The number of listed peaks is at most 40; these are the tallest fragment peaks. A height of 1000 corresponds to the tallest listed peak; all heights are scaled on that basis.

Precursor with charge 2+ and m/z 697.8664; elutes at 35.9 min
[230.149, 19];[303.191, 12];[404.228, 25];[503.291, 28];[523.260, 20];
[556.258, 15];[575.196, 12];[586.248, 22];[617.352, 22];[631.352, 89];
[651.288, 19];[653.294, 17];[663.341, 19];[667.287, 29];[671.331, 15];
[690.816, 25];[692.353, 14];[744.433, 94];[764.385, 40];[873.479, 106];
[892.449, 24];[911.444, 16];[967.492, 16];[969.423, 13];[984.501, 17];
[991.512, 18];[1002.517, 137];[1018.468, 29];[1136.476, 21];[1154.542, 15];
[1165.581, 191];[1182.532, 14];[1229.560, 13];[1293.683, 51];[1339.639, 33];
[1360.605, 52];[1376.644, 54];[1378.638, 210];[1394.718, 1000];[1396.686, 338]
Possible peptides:
* TKYEELQVTAGR (very strong)
Modified residues: none | Formula: C60H99N17O21 | Calculated monoisotopic mass: 1393.7201 Da | Intensity explained: 64% | Bond coverage: 8 of 11 | Specificity: one end was not made by the enzyme | Residues the ladder does not order: T9-R12
Fragment annotation:
| m/z | ion |
|---|---|
| 1394.718 | p |
| 1165.581 | y10 |
| 1002.517 | y9 |
| 873.479 | y8 |
| 744.433 | y7 |
| 631.352 | y6 |
| 1293.683 | y11 |
| 764.385 | b6 |
| 503.291 | y5 |
| 404.228 | y4 |
| 892.449 | b7 |
| 230.149 | b2 |
| 651.288 | b5 |
| 991.512 | b8 |
| 984.501 | y9-H2O |

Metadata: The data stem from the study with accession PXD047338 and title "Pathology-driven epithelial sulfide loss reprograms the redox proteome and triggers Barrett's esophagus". The sample derives from Homo sapiens. The sample: material: esophageal biopsy. For digestion, trypsin was used. The data come from timsTOF Pro 2.